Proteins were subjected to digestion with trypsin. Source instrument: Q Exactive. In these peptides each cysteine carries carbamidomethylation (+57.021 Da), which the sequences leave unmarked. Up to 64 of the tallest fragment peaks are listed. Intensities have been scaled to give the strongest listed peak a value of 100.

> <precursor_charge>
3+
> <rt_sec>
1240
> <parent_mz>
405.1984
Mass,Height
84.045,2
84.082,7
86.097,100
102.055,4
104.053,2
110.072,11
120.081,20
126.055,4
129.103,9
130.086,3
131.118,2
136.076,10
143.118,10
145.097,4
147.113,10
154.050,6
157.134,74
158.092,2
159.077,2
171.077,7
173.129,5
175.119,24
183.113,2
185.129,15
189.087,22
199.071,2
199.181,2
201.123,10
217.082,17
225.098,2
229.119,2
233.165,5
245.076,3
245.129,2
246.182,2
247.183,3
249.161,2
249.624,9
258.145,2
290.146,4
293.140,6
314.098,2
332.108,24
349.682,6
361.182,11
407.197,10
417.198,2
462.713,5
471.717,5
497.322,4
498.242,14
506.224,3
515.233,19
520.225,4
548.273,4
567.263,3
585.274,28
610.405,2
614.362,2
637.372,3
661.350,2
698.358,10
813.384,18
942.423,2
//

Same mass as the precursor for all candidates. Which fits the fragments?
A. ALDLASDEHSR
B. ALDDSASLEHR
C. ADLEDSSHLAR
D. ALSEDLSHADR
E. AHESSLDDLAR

D = ALSEDLSHADR. For the b and y ions, the match counts are 3 for A, 3 for B, 1 for C, 15 for D and 1 for E.

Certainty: 99%
Annotated peaks:
- 84.045: immonium E-H2O
- 86.097: immonium L/I
- 102.055: immonium E
- 110.072: immonium H
- 157.134: a2
- 158.092: y1-NH3
- 173.129: int. LS-CO
- 175.119: y1
- 183.113: int. LS-H2O
- 185.129: b2
- 189.087: int. SE-CO
- 199.071: int. SE-H2O
- 201.123: int. LS
- 217.082: int. SE
- 225.098: int. SH
- 229.119: int. DL
- 245.076: int. ED
- 249.624: y4²⁺
- 290.146: y2
- 293.140: y5²⁺
- 314.098: int. SED-H2O
- 332.108: int. SED
- 349.682: y6²⁺
- 361.182: y3
- 407.197: y7²⁺
- 462.713: y8-H2O²⁺
- 471.717: y8²⁺
- 498.242: y4
- 506.224: y9-H2O²⁺
- 515.233: y9²⁺
- 567.263: y5-H2O
- 585.274: y5
- 698.358: y6
- 813.384: y7
- 942.423: y8